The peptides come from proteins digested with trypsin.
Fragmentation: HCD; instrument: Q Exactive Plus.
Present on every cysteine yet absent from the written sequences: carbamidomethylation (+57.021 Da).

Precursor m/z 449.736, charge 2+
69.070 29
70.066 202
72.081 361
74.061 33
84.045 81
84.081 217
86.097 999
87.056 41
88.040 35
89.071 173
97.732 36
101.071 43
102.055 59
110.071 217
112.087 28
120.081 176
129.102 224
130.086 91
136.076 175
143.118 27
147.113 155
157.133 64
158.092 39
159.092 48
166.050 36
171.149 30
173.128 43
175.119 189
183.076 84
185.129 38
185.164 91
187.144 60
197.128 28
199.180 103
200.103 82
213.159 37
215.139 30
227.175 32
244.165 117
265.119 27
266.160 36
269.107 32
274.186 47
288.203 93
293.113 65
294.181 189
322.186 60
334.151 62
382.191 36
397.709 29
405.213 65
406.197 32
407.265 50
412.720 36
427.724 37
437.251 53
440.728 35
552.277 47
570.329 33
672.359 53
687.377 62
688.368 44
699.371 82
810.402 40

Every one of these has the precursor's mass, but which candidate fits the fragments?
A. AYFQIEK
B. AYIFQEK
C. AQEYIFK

The answer is C. Ion types: b and y; matched: 1 for A, 1 for B and 6 for C.

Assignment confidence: 0.99
Fragment assignments:
84.045	imm. E-H2O
84.081	imm. K-NH3
86.097	imm. L/I
101.071	imm. Q
102.055	imm. E
120.081	imm. F
129.102	y1-H2O
130.086	y1-NH3
136.076	imm. Y
147.113	y1
183.076	b2-NH3
200.103	b2
294.181	y2
405.213	y6-H2O++
406.197	int. EYI
407.265	y3
440.728	precursor-H2O++
570.329	y4
699.371	y5
810.402	y6-NH3